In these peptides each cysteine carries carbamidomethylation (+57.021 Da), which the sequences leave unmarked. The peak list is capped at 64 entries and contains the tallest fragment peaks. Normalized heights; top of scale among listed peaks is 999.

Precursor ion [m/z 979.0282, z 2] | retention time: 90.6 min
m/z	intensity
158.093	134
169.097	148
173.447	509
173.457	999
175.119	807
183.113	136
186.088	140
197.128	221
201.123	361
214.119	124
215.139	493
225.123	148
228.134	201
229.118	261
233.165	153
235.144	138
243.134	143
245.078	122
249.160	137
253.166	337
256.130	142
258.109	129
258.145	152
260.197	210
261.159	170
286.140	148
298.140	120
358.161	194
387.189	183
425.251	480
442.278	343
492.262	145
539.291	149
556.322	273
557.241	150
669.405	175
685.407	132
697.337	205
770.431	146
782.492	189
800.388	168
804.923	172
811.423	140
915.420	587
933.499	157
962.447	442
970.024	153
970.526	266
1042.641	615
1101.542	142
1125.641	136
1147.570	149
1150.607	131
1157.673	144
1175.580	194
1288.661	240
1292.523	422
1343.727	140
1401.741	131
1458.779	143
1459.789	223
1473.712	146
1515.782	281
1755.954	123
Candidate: IREQSGEDFIIINPGIR (firm, 99%)
Elemental formula: C86H141N25O27 | Calculated mass: 1956.0429 Da | Precursor error: -0.5 ppm | Explained intensity: 40% | From protein: Orotidine 5'-phosphate decarboxylase (pyrF, D5RC83)
Assignments:
m/z 175.119: y1+
m/z 1042.641: y9+
m/z 915.420: b8+
m/z 425.251: y4-NH3+
m/z 442.278: y4+
m/z 253.166: b2-NH3+
m/z 1515.782: b13+
m/z 556.322: y5+
m/z 970.526: parent-NH3++
m/z 1288.661: b11+
m/z 1175.580: b10+
m/z 782.492: y7+
m/z 669.405: y6+
m/z 800.388: b7+
m/z 970.024: parent-H2O++
m/z 1147.570: a10+
m/z 539.291: y5-NH3+
m/z 1157.673: y10+
m/z 1343.727: y12+
m/z 158.093: y1-NH3+
m/z 1401.741: b12+

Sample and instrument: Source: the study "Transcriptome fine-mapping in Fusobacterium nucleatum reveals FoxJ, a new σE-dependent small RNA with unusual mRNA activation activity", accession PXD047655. The biological source of the sample is Fusobacterium nucleatum subsp. nucleatum ATCC 23726. Sample conditions: strain: ATCC 23726; material: cells; genome: NZ_CP028109.1. Protease for the digest: trypsin. Spectra were recorded on Orbitrap Fusion using HCD fragmentation.